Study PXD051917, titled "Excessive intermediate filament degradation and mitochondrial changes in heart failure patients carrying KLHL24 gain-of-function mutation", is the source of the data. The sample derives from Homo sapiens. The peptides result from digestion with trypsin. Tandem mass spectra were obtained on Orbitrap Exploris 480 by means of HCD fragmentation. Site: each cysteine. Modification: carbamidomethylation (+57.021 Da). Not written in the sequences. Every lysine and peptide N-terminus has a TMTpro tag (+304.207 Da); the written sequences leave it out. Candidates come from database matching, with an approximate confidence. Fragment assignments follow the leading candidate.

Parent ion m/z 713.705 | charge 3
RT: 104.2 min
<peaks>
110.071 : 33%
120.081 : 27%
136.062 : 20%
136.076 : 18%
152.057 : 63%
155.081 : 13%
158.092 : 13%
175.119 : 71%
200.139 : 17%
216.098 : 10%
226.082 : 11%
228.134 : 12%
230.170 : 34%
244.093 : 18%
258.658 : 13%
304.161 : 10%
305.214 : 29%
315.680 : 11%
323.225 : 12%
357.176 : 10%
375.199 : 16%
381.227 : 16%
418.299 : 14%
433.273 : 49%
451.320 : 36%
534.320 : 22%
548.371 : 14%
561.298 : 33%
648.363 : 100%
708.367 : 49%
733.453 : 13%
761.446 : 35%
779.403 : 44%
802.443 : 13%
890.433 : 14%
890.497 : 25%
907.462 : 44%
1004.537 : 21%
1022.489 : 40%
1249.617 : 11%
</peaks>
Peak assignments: 175.119 [y1+ +R], 304.161 [y2+ +E], 375.199 [y3+ +A], 561.298 [y5+ +SV], 708.367 [y6+ +F], 779.403 [y7+ +A], 907.462 [y8+ +Q], 1022.489 [y9+ +D], 1249.617 [y11+ +NL], 433.273 [b1+ +Q], 534.320 [b2+ +T], 648.363 [b3+ +N], 761.446 [b4+ +L], 890.497 [b5+ +E], 1004.537 [b6+ +N], 158.092 [y1-NH3+], 890.433 [y8-NH3+], 733.453 [a4+], 200.139 [internal-NL-CO], 216.098 [internal-TN], 226.082 [internal-EN-H2O], 228.134 [internal-NL], 244.093 [internal-EN], 357.176 [internal-NLE], 120.081 [imm F], 305.214 [intact tag]
Likeliest peptide: QTNLENLDQAFSVAER
Match confidence: 99%
Mods: only the fixed ones
Chemical formula: C85[13C]7H148N24[15N]2O32
Share of listed intensity explained: 71%
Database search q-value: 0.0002
From protein: Plectin (PLEC, Q15149)
Residues: 350-365
Species: Homo sapiens
Precursor neutral mass: 2138.093 Da